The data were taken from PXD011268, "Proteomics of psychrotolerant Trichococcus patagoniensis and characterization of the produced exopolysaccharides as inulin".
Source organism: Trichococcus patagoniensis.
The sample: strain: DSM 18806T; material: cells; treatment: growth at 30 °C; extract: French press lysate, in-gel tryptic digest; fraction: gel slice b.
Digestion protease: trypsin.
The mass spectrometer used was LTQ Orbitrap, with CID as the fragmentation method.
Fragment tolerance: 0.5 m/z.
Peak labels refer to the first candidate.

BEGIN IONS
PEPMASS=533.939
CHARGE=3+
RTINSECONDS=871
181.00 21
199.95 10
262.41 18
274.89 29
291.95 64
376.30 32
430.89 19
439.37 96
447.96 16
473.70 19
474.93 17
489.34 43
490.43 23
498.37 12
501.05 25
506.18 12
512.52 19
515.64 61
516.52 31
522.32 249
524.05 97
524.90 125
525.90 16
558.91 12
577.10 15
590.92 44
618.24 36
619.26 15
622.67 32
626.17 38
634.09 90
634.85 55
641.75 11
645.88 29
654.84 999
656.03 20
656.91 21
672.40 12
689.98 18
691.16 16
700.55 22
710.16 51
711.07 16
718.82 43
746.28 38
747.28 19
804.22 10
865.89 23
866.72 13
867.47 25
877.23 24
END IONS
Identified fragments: 590.92 (y11++); 654.84 (y13++ +GA); 291.95 (b2 +YQ)
Hits: {"YQGAAM[Oxidation]TTVDKSALK": "90%"}
Modified residues: oxidation on M6 | Protein: Formate/nitrite transporter FocA (FNT family) (C8U37_101174, A0A2T5IR80) | Protein positions: 5-19 | Precursor neutral mass: 1598.795 Da | Stretches of unproven order: Y1-Q2, G3-A4, A5-K15